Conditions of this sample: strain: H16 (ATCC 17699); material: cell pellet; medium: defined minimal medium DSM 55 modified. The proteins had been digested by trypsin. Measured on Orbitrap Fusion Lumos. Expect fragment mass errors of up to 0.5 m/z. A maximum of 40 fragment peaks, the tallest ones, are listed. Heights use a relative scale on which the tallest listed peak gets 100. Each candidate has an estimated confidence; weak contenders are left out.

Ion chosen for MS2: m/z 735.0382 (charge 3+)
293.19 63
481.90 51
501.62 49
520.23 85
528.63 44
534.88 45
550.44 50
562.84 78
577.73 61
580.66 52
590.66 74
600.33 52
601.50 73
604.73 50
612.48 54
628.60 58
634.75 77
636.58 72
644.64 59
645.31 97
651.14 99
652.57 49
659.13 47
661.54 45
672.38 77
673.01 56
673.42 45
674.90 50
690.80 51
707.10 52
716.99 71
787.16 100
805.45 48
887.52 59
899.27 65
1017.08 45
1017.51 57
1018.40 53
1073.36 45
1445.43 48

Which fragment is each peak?
645.31 y5 | 887.52 y7 | 600.33 y15+++ | 293.19 b2 | 805.45 b6 | 1017.51 b8 | 601.50 b10++ | 659.13 b11++

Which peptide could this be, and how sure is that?
EYLRENPDIADEIENKVR (confidence 0.99)

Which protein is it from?
Protein RecA (recA, Q0KE78), residues 316 to 333.

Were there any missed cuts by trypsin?
Yes, 2; the enzyme did not cut after R4 and K16.

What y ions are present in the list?
y5, y7 and y15.